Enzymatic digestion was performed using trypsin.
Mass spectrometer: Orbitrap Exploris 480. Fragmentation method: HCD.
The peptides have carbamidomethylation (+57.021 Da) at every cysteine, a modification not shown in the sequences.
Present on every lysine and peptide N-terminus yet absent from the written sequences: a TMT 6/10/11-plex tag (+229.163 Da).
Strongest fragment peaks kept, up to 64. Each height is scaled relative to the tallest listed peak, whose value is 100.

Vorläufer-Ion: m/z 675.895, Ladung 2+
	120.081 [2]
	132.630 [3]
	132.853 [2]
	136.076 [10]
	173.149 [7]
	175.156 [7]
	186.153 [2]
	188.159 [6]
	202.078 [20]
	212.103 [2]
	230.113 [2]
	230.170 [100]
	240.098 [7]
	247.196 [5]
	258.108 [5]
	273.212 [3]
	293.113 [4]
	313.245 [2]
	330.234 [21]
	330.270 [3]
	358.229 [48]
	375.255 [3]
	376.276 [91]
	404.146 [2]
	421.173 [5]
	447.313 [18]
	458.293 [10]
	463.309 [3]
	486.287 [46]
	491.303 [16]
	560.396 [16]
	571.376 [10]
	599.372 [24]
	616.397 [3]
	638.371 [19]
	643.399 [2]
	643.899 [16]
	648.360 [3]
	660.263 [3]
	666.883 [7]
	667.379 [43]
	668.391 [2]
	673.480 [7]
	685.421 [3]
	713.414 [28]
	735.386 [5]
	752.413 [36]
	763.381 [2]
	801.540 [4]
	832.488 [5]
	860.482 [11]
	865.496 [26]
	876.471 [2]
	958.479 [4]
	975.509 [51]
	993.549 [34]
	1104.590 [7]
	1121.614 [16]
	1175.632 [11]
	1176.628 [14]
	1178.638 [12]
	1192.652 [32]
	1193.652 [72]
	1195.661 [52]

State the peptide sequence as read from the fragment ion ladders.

In neutral form, the 2+ precursor at m/z 675.895 has a mass of 1349.775 Da.

The y-ion series, read from the C-terminus, with a start of 19.018 (water plus a proton):
y1 376.276: +357.258 = K(+229.16)
y2 491.303: +115.027 = D
y3 638.371: +147.068 = F
y4 752.413: +114.042 = N
y5 865.496: +113.083 = L/I
y6 993.549: +128.053 = Q
What is left from the last y ion to MH+: 357.23 = Q with the terminal +229.16

b series (read from the N-terminus; start 1.007, a proton):
b1 358.229: +357.222 = Q with the terminal +229.16
b2 486.287: +128.058 = Q
b3 599.372: +113.085 = L/I
b4 713.414: +114.042 = N
b5 860.482: +147.068 = F
b6 975.509: +115.027 = D
Spacing between the final b ion and MH+ minus water: 357.26 = K(+229.16)

Spectrum assigned to QQLNFDK (calc. 1349.771 Da). The masses do not tell L from I, so that choice is not read from the ladders.

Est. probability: 99%
Ion assignments:
230.170: whole tag
376.276: y1
975.509: b6
358.229: b1
486.287: b2
667.379: prec-NH3++
752.413: y4
993.549: y6
713.414: b4
865.496: y5
599.372: b3
330.234: a1
638.371: y3
491.303: y2
860.482: b5
458.293: a2
571.376: a3
666.883: prec-H2O++
832.488: a5
735.386: y4-NH3
958.479: b6-NH3
685.421: a4
120.081: imm(F)